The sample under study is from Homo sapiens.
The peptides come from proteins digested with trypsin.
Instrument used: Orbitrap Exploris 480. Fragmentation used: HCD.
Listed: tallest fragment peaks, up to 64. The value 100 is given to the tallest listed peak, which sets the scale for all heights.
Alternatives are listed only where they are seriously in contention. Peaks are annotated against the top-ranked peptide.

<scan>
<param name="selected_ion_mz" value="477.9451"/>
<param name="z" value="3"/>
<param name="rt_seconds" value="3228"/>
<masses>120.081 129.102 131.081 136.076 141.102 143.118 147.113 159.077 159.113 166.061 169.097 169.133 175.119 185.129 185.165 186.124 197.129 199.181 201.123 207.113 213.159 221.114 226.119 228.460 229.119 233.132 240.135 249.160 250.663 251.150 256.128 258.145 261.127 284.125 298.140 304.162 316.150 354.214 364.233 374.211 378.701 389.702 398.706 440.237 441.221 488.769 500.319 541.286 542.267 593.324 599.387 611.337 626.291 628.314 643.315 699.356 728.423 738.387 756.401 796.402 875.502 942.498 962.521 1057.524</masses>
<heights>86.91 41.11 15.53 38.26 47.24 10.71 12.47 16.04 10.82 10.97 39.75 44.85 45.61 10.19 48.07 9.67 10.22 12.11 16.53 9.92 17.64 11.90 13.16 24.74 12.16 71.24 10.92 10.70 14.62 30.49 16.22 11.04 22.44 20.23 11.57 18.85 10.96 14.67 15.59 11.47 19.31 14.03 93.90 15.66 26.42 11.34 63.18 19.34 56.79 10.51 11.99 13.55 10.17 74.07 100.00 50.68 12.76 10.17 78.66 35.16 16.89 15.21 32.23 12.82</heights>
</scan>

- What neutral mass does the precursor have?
  1430.813 Da = 3 × (m/z − 1.00728).

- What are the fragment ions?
  147.113 y1+ | 500.319 y5+ | 250.663 y5++ | 599.387 y6+ | 728.423 y7+ | 875.502 y8+ | 962.521 y9+ | 213.159 b2+ | 129.102 y1-H2O+ | 185.165 a2+ | 120.081 immonium F

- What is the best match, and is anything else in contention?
  1. VLSGISFEVPAGKK - 0.99
Probable second peptide in the scan: M[+15.9949]LLDSVLTTHER [z=3] - 175.119 y1+ | 261.127 b2+ | 304.162 y2+ | 374.211 b3+ | 441.221 y3+ | 542.267 y4+ | 643.315 y5+ | 756.401 y6+ | 942.498 y8+ | 1057.524 y9+